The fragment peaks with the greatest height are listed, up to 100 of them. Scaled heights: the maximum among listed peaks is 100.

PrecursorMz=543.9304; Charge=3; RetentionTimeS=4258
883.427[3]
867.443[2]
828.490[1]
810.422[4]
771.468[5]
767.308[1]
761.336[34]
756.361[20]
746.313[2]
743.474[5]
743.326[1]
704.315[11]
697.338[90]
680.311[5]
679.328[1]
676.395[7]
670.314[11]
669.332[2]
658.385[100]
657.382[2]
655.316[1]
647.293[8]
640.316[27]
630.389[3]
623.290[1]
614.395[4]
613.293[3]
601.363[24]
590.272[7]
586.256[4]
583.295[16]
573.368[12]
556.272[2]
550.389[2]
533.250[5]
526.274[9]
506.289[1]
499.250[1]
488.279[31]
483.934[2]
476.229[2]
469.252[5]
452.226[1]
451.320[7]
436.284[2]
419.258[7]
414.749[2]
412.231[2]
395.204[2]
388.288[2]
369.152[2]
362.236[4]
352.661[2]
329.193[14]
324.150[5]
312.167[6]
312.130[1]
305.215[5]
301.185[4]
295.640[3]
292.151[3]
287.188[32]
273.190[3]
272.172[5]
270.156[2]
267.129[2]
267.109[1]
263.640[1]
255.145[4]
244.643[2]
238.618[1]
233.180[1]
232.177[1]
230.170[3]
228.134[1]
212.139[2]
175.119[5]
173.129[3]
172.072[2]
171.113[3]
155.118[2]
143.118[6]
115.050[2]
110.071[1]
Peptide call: (tmtpro)-GGS(ph)LGLGGGGGM(ox)GPR
Estimated confidence: 99%
Chemical formula: C57[13C]7H110N19[15N]2O24PS | Theoretical neutral mass: 1628.7666 Da | Precursor error: +1.7 ppm | Source protein: Ephrin-B3 (EFNB3, Q15768)
Explained peaks: 175.119 is y1, 272.172 is y2, 329.193 is y3, 476.229 is y4, 238.618 is y4++, 533.250 is y5, 267.129 is y5++, 590.272 is y6, 295.640 is y6++, 647.293 is y7, 324.150 is y7++, 704.315 is y8, 352.661 is y8++, 761.336 is y9, 362.236 is b1, 419.258 is b2, 586.256 is b3, 756.361 is b5, 255.145 is y2-NH3, 312.167 is y3-NH3, 412.231 is y4-CH4SO, 469.252 is y5-CH4SO, 526.274 is y6-CH4SO, 263.640 is y6-CH4SO++, 583.295 is y7-CH4SO, 292.151 is y7-CH4SO++, 640.316 is y8-CH4SO, 697.338 is y9-CH4SO, 810.422 is y10-CH4SO, 867.443 is y11-CH4SO, 488.279 is b3-H3PO4, 601.363 is b4-H3PO4, 658.385 is b5-H3PO4, 771.468 is b6-H3PO4, 828.490 is b7-H3PO4, 115.050 is internal-GG, 143.118 is internal-LG-CO, 171.113 is internal-LG, 172.072 is internal-GGG, 228.134 is internal-GLG, 305.215 is intact tag

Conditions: Material from Homo sapiens was analysed. Sample conditions: material: cortical organoids. The peptides come from proteins digested with trypsin. Tandem mass spectra were obtained on Orbitrap Fusion Lumos by means of HCD fragmentation.